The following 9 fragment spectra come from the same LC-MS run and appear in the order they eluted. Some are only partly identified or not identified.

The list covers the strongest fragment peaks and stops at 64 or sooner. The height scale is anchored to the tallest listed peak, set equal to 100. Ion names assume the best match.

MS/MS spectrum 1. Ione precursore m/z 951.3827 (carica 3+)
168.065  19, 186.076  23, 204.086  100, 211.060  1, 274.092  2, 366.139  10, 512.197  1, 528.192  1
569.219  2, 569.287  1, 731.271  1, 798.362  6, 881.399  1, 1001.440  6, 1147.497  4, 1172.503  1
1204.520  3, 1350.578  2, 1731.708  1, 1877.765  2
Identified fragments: none
Sequence: none found

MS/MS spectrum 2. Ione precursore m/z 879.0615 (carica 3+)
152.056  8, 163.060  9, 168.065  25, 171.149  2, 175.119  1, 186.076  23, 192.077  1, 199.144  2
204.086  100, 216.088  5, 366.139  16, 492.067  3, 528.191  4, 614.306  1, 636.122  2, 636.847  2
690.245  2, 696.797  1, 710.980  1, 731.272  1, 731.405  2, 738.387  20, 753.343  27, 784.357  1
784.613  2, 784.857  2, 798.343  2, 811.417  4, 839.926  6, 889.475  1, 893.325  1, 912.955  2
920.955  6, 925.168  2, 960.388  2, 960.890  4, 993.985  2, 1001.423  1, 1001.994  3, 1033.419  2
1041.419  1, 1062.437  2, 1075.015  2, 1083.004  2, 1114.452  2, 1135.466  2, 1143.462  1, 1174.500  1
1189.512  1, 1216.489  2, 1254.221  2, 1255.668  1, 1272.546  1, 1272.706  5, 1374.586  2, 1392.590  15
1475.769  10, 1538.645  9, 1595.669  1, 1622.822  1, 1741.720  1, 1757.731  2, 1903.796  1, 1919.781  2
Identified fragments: y7 = 731.405, y9 = 889.475, b2 = 199.144, a2 = 171.149, oxonium HexNAc-2H2O = 168.065, oxonium HexNAc-H2O = 186.076, oxonium HexNAc = 204.086, oxonium HexHexNAc = 366.139, oxonium Hex2HexNAc = 528.191, Y3+++ = 614.306, Y0++ = 636.847, Y1++ = 738.387, Y1+Fuc++ = 811.417, Y2++ = 839.926, Y2+Fuc++ = 912.955, Y3++ = 920.955, Y4++ = 1001.994, Y5++ = 1083.004, Y0 = 1272.706, Y1 = 1475.769
Sequence: VVAN(HexNAc2Hex5Fuc1)GTGTQGQLK - high, 90%
Modified residues: an N-glycan of composition HexNAc2Hex5Fuc1 on N4; Monoisotopic mass: 2634.1641 Da; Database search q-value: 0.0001

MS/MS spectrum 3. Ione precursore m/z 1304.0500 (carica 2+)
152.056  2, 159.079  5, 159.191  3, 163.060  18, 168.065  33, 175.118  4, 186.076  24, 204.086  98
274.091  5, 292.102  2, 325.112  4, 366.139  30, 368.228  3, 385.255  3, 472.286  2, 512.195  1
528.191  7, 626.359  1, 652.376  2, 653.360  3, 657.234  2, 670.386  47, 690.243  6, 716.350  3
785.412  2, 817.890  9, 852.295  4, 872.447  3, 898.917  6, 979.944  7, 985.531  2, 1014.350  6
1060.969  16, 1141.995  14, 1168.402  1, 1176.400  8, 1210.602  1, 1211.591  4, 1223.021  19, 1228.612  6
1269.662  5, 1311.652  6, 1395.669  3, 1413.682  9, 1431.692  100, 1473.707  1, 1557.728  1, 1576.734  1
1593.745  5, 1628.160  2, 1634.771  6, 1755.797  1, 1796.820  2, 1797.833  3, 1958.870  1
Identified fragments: y1 = 175.118, y3 = 385.255, y4 = 472.286, y6 = 670.386, y7 = 785.412, y8 = 872.447, y9 = 985.531, y3-NH3 = 368.228, y6-H2O = 652.376, y6-NH3 = 653.360, oxonium HexNAc-2H2O = 168.065, oxonium HexNAc-H2O = 186.076, oxonium HexNAc = 204.086, oxonium HexHexNAc = 366.139, oxonium Hex2HexNAc = 528.191, Y1++ = 716.350, Y2++ = 817.890, Y3++ = 898.917, Y4++ = 979.944, Y5++ = 1060.969, Y0 = 1228.612, Y1 = 1431.692, Y2 = 1634.771, Y3 = 1796.820, Y4 = 1958.870, Y3 iso1 = 1797.833
Sequence: ENISDPTSPLR carrying about 1378 Da of N-glycan of unsettled composition - high, 90%

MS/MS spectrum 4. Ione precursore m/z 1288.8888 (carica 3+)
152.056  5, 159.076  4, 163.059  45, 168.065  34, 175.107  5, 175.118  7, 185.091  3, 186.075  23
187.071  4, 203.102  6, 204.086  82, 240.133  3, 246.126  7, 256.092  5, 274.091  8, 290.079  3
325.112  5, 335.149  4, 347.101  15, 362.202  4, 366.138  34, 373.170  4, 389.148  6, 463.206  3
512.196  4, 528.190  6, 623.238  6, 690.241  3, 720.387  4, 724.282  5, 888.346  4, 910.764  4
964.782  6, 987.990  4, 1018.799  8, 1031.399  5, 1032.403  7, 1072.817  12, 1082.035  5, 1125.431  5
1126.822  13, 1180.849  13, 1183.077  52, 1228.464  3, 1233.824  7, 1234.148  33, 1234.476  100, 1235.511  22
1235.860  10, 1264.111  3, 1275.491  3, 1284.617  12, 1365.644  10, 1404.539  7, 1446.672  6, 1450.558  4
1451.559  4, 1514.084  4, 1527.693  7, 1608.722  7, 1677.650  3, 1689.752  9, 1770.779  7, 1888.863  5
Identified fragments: none
Sequence: unknown

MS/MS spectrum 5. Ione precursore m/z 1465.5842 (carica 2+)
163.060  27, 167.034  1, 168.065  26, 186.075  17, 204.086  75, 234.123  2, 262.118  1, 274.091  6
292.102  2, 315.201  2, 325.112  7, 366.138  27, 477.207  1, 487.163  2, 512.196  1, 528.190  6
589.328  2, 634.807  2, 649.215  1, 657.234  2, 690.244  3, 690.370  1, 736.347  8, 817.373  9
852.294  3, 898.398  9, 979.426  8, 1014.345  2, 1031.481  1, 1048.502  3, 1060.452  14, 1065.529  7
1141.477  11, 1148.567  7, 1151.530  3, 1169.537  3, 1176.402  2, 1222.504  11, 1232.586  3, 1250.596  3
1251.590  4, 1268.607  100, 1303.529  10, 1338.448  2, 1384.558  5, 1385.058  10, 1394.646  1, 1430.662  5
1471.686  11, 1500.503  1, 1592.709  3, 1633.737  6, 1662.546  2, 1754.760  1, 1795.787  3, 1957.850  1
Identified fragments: y5 = 589.328, y6 = 690.370, oxonium HexNAc-2H2O = 168.065, oxonium HexNAc-H2O = 186.075, oxonium HexNAc = 204.086, oxonium HexHexNAc = 366.138, oxonium HexHexNAcFuc = 512.196, oxonium Hex2HexNAc = 528.190, Y2+Fuc++ = 817.373, Y1+Fuc = 1430.662, Y2+Fuc = 1633.737
Sequence: NYNTSIDVR carrying about 1849 Da of N-glycan of unsettled composition - high, 90%

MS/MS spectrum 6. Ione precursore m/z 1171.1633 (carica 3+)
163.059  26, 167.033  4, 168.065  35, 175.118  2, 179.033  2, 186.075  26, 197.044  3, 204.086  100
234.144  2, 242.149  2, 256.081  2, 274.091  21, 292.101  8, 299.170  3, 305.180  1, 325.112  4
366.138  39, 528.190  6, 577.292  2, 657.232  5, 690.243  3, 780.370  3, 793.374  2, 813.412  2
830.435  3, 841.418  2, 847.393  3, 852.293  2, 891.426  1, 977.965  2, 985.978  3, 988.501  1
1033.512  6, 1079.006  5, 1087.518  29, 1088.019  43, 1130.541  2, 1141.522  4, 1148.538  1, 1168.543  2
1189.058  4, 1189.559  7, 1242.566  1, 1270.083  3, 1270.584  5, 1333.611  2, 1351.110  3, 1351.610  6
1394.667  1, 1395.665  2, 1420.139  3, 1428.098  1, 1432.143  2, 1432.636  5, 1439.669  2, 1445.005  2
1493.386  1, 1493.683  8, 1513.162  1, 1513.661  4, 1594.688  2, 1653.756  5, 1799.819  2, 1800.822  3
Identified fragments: y2 = 234.144, y3 = 305.180, y6 = 577.292, y9 = 830.435, y12 = 1130.541, b2 = 242.149, b3 = 299.170, b7 = 841.418, b10 = 1141.522, b13 = 1394.667, y9-NH3 = 813.412, oxonium HexNAc-2H2O = 168.065, oxonium HexNAc-H2O = 186.075, oxonium HexNAc = 204.086, oxonium HexHexNAc = 366.138, oxonium Hex2HexNAc = 528.190, Y0++ = 985.978, Y1++ = 1087.518, Y2++ = 1189.058, Y3++ = 1270.083, Y4++ = 1351.110, Y5++ = 1432.143, Y1++ iso1 = 1088.019, Y2++ iso1 = 1189.559, Y3++ iso1 = 1270.584, Y4++ iso1 = 1351.610, b13 iso1 = 1395.665, Y5++ iso1 = 1432.636
Sequence: LQGLENWGQDPGVSANASK, glycosylated (about 1541 Da of glycan, composition uncertain) - high, 90%

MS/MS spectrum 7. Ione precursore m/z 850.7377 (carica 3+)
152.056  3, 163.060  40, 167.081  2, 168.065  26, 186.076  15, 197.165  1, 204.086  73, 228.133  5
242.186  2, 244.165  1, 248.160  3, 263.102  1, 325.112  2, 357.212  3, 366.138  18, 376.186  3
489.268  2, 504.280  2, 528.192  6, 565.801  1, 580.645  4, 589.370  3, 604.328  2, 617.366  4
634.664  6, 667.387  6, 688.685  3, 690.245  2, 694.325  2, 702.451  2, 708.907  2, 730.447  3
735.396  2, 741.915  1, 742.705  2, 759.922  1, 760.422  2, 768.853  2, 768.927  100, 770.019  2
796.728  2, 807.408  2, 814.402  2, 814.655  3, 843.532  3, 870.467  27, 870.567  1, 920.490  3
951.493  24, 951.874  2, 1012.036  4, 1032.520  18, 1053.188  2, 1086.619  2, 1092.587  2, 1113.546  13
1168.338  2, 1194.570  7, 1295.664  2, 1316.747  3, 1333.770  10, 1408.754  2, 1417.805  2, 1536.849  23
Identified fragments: y2 = 248.160, y5 = 604.328, y9 = 1092.587, b2 = 242.186, b3 = 357.212, b4 = 504.280, b5 = 617.366, b6 = 730.447, b7 = 843.532, b9 = 1086.619, a5 = 589.370, a6 = 702.451, oxonium HexNAc-2H2O = 168.065, oxonium HexNAc-H2O = 186.076, oxonium HexNAc = 204.086, oxonium HexHexNAc = 366.138, oxonium Hex2HexNAc = 528.192, Y2+++ = 580.645, Y3+++ = 634.664, Y0++ = 667.387, Y4+++ = 688.685, Y5+++ = 742.705, Y1++ = 768.927, Y2++ = 870.467, Y3++ = 951.493, Y4++ = 1032.520, Y5++ = 1113.546, Y0 = 1333.770, Y1 = 1536.849, int. LN = 228.133, int. DF = 263.102, int. LDF = 376.186, int. LDFI = 489.268
Sequence: KLDFIILN(HexNAc2Hex5)ETK - high, 90%
Modified residues: an N-glycan of composition HexNAc2Hex5 on N8; Monoisotopic mass: 2549.1882 Da; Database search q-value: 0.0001

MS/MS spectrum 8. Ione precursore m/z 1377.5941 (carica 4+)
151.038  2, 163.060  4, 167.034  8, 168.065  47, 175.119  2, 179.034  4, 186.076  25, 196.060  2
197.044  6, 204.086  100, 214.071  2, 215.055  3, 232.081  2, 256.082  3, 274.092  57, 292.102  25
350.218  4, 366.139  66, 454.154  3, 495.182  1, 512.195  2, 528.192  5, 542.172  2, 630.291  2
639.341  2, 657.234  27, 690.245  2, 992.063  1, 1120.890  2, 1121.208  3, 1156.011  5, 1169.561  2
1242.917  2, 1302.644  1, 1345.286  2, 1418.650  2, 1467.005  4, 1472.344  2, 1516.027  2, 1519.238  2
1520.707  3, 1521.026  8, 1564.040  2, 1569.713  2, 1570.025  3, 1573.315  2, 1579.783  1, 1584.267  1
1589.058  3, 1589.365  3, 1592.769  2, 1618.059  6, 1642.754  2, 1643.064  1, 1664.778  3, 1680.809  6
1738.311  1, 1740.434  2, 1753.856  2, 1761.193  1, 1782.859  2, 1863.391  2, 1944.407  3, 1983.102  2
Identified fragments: none
Sequence: unassigned

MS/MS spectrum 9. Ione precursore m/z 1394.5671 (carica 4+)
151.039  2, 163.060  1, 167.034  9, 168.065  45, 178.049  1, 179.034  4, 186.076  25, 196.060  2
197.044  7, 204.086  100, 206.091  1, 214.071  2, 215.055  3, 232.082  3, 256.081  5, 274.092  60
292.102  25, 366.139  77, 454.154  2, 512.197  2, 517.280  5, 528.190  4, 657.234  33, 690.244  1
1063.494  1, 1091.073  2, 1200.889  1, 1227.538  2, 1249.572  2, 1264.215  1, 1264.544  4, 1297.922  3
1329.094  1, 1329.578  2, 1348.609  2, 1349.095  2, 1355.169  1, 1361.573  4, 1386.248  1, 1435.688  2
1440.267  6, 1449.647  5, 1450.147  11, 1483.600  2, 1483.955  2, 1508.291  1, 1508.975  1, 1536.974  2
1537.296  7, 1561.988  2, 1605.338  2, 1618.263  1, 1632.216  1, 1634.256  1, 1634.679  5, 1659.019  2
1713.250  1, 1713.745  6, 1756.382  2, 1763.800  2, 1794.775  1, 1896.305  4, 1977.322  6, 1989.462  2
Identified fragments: none
Sequence: no reliable match

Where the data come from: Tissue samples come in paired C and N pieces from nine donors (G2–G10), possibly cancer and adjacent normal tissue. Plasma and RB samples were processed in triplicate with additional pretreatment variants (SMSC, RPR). The proteins underwent trypsin digestion. Fragmented using HCD.